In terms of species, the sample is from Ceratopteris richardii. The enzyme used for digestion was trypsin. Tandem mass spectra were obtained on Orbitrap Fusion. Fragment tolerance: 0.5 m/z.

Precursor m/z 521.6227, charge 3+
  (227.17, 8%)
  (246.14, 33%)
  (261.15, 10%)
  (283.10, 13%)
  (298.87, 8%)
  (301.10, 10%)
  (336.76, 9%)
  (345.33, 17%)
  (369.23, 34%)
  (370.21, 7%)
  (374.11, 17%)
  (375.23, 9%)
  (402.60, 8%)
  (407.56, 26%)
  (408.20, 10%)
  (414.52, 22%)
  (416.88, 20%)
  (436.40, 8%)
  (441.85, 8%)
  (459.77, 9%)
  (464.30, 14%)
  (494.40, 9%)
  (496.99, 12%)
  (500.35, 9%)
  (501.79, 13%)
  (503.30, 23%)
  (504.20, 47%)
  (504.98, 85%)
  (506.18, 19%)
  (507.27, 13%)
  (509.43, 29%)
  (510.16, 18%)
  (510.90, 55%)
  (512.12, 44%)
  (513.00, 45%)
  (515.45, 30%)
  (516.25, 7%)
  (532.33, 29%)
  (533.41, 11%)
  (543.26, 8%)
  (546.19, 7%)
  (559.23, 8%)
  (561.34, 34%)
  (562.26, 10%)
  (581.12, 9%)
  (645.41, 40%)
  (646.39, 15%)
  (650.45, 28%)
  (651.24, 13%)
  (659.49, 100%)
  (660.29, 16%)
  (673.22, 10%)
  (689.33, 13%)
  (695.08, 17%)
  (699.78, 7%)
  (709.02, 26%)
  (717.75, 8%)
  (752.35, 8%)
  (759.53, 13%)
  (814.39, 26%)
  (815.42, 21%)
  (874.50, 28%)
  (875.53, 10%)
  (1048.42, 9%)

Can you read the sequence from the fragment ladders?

The neutral mass is 1561.846 Da for the 3+ precursor at m/z 521.6227.

Reading from the C-terminal end, the y series starts at water plus a proton (19.018):
y2 246.14: +227.12 = a gap, perhaps A + R, or K/Q + V, or L/I + N
y3 375.23: +129.09 = E
y4 504.20: +128.97 = E
y5 561.34: +57.14 = G
y6 689.33: +127.99 = K/Q
Last y ion to MH+: 873.52 = a gap, left open

b ladder (N-terminus first), start = proton (1.007):
b? 369.23: +368.22 = a gap, left open
b? 532.33: +163.10 = Y
b? 645.41: +113.08 = L/I
b? 759.53: +114.12 = N
b? 874.50: +114.97 = D

The steps fix (368.22 Da)YLND(K/Q)GEE(227.12 Da), where a mass stands for residues that they leave open. Read L as L or I.

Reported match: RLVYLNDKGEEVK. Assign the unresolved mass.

368.22: RLV, 368.254 by calculation
227.12: VK, 227.163 by calculation
Its calculated mass is 1561.846 Da, and the precursor gives 1561.846.

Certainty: confident
Peak labels: 659.49 -> b11++; 504.20 -> y4; 645.41 -> b5; 561.34 -> y5; 369.23 -> b3; 246.14 -> y2; 532.33 -> b4; 650.45 -> b11-H2O++; 874.50 -> b7; 709.02 -> b12++; 345.33 -> y6++; 646.39 -> b5 13C; 689.33 -> y6; 759.53 -> b6; 501.79 -> b8++; 533.41 -> b4 13C; 562.26 -> y5 13C; 875.53 -> b7 13C; 375.23 -> y3; 459.77 -> y8++; 543.26 -> y5-H2O; 370.21 -> b3 13C; 699.78 -> b12-H2O++